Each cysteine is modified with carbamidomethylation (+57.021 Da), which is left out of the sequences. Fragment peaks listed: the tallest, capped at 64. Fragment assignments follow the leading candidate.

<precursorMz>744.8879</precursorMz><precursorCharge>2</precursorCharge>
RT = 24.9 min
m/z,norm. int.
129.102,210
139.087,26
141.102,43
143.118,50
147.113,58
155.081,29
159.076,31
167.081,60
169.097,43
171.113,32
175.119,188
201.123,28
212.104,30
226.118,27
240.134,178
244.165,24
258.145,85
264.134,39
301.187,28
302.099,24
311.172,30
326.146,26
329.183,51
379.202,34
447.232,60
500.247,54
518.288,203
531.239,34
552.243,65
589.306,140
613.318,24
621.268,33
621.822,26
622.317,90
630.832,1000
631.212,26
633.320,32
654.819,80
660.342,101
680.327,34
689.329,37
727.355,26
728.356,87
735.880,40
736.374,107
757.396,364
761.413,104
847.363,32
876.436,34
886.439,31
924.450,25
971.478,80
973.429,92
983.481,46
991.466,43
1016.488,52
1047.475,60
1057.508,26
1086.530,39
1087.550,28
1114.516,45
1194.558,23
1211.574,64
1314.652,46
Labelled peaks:
ion	m/z
y(1)	175.119
a(2)	201.123
int DLRD	500.247
y(4)	518.288
y(10)-18^2	621.822
y(10)-17^2	622.317
y(10)^2	630.832
y(5)	633.320
b(6)	728.356
parent-18^2	735.880
parent-17^2	736.374
y(6)	761.413
y(7)	876.436
b(8)	971.478
y(8)	991.466
b(11)	1314.652
Top hit: LDLRDDKDTIER - 0.99
PTMs: none
Chemical formula: C61H105N19O24
Backbone bonds with an ion: 7 of 11
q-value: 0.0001
Organism: Mus musculus
Neutral mass: 1487.761 Da

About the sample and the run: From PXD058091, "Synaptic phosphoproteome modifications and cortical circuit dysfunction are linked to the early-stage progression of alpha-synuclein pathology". Origin (species): Mus musculus. Conditions of this sample: strain: C57; material: sensorimotor cortex homogenate; treatment: alpha-synuclein preformed fibrils; time: 3 months post-injection; extract: phosphopeptide enrichment (PolyMAC). Enzyme used for proteolysis: trypsin. The fragmentation method was HCD, and the measurements were made on Orbitrap Fusion Lumos.